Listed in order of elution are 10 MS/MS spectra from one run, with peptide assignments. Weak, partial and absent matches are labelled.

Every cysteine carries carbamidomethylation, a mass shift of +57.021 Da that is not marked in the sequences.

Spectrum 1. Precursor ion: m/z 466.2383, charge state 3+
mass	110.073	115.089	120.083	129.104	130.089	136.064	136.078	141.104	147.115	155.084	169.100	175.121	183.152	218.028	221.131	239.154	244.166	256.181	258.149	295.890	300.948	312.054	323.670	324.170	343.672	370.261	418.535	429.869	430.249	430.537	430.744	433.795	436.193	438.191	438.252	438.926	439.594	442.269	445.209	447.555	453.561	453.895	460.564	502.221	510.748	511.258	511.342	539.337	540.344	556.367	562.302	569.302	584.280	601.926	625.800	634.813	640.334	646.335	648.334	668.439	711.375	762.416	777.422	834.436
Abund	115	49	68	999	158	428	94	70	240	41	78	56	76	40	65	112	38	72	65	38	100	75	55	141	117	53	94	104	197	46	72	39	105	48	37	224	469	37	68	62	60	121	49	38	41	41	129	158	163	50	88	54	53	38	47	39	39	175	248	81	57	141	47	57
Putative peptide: no peptide assigned
Precursor neutral mass: 1395.693 Da

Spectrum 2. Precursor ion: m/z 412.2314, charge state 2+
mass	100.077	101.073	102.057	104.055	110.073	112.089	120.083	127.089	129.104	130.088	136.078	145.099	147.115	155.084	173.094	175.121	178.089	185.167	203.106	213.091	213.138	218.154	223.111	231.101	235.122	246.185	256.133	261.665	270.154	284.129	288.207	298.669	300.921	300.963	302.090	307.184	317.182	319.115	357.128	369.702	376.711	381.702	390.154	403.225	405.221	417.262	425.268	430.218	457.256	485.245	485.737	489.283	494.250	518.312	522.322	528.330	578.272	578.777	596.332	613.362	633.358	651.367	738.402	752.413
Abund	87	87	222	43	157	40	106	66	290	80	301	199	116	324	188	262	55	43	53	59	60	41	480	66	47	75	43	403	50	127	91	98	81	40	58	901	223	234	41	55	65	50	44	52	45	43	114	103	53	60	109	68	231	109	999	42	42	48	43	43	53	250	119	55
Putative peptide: no peptide assigned
Precursor neutral mass: 822.448 Da

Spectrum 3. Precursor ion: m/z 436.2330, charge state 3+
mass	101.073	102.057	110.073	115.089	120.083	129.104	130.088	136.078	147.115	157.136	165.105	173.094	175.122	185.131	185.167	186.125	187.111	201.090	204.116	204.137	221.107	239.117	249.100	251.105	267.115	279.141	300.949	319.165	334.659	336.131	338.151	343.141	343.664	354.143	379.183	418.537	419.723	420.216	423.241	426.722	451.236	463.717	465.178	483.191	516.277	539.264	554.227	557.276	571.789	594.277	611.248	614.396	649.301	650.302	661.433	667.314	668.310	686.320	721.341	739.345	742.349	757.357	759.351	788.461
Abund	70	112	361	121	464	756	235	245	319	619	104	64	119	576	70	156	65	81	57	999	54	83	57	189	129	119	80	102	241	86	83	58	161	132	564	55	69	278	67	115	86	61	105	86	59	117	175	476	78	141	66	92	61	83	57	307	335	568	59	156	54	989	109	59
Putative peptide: FQNESSPIKEK (prob. 0.35); else KTKDEVSEWGK (prob. 0.05); else another sequence or form (prob. 0.60)
Precursor neutral mass: 1305.677 Da
Fragment matches, assuming the first:
mz,ion
120.083,immonium F
130.088,y1-17
147.115,y1
516.277,y9^2+
571.789,y10-17^2+
614.396,y5
788.461,y7

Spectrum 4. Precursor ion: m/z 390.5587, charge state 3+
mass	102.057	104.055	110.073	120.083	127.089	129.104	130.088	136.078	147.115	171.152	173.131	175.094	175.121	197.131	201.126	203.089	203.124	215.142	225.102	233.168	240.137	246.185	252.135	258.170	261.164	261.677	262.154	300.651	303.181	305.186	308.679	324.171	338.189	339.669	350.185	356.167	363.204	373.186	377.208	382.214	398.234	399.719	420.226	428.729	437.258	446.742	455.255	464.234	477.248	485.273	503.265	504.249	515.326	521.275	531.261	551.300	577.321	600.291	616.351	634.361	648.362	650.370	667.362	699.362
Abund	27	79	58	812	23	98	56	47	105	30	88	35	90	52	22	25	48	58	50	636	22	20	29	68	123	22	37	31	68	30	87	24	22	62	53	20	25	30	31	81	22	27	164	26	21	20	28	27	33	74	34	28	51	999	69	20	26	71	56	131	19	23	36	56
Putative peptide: FLNGGHQAVVK (prob. 0.55); else another sequence or form (prob. 0.45)
Precursor neutral mass: 1168.654 Da
Fragment matches:
mz,ion
110.073,immonium H
120.083,immonium F
129.104,y1-18
130.088,y1-17
147.115,y1
173.131,y3^2+
233.168,a2
246.185,y2
261.164,b2
398.234,y8^2+
446.742,y9-17^2+
455.255,y9^2+
Looks chimeric with: FLTGSTR (2+, m/z 391.22): y1 175.121, y3 363.204, y4 420.226, y5 521.275, y6 634.361

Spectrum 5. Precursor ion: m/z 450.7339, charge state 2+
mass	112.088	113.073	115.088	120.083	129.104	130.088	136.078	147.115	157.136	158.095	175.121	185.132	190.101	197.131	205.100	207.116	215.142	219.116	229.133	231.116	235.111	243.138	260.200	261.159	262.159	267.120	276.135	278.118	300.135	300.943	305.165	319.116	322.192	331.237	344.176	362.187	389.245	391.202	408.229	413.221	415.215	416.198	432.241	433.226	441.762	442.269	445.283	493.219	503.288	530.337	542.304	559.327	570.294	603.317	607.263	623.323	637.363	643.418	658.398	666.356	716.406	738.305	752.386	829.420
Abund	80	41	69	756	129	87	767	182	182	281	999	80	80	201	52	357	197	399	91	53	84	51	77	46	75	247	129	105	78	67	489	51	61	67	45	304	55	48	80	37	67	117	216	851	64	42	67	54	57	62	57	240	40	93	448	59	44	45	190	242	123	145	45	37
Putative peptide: AYYNLEK (prob. 0.75); else another sequence or form (prob. 0.25)
Precursor neutral mass: 899.453 Da
Fragment matches:
mz,ion
129.104,y1-18
130.088,y1-17
136.078,immonium Y
147.115,y1
207.116,a2
235.111,b2
389.245,y3
415.215,y6^2+
503.288,y4
666.356,y5
829.420,y6

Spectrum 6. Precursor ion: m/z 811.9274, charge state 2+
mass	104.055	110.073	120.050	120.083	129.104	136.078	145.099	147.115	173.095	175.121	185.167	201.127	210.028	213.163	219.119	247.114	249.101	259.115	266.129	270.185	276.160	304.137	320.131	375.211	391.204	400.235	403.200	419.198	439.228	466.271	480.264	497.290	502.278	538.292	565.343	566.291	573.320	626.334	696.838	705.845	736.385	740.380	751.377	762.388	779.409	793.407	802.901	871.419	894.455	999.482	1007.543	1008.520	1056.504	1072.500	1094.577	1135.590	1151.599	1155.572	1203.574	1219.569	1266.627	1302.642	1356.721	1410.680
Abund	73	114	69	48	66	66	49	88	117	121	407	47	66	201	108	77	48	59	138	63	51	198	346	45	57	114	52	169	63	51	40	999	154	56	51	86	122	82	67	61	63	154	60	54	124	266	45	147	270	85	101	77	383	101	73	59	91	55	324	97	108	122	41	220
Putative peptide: no peptide assigned
Precursor neutral mass: 1621.840 Da

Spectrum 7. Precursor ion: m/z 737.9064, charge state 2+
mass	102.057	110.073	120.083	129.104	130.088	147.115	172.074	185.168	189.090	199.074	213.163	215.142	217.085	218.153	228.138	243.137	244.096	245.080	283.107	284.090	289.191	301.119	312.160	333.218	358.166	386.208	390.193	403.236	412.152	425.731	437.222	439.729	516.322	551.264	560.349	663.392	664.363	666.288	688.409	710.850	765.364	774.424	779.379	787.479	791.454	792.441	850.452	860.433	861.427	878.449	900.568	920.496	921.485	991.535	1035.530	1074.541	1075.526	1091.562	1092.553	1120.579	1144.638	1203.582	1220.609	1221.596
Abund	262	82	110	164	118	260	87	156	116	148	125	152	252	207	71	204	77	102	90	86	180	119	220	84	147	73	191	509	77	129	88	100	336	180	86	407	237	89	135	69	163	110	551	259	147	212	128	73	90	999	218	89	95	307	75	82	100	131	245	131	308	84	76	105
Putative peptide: not identified
Precursor neutral mass: 1473.798 Da

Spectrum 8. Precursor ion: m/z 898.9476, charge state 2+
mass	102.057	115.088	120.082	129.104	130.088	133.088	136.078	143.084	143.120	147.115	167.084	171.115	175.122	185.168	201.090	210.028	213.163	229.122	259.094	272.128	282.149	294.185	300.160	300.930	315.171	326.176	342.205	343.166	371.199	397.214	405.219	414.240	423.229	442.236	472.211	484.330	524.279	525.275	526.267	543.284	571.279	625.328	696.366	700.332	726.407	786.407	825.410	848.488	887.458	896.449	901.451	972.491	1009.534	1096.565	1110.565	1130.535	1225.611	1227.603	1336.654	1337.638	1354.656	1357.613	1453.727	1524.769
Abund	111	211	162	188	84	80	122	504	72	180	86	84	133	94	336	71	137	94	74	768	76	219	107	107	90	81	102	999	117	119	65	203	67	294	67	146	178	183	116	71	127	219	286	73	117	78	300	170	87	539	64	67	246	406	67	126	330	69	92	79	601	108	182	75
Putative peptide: no confident match
Precursor neutral mass: 1795.881 Da

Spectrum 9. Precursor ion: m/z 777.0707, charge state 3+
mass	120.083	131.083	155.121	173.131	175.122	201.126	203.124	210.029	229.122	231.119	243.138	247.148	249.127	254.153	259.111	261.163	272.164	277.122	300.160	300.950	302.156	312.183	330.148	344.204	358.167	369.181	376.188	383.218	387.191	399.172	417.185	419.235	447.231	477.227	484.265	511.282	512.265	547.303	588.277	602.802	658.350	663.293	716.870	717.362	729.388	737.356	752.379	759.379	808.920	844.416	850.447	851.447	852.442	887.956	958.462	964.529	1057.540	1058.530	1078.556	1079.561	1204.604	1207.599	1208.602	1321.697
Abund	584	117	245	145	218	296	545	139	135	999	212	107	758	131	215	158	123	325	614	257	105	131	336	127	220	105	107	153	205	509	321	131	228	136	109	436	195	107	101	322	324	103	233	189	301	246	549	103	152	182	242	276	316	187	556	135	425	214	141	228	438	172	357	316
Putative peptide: no reliable match
Precursor neutral mass: 2328.190 Da

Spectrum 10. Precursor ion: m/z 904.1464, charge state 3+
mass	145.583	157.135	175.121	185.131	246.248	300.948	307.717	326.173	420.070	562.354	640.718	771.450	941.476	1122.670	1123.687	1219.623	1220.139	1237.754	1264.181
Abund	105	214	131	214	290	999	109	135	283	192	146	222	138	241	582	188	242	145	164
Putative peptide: no peptide assigned
Precursor neutral mass: 2709.417 Da

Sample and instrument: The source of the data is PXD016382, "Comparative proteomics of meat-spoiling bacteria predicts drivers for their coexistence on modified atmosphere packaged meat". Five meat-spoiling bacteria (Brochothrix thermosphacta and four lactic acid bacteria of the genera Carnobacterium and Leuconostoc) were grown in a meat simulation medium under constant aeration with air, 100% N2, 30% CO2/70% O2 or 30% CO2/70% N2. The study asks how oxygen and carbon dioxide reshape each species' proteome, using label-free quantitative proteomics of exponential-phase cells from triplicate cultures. Conditions of this sample: material: bacterial cells; medium: meat simulation medium; time: exponential growth phase. Cleaved with trypsin. Recorded with HCD fragmentation (instrument: Q Exactive HF-X).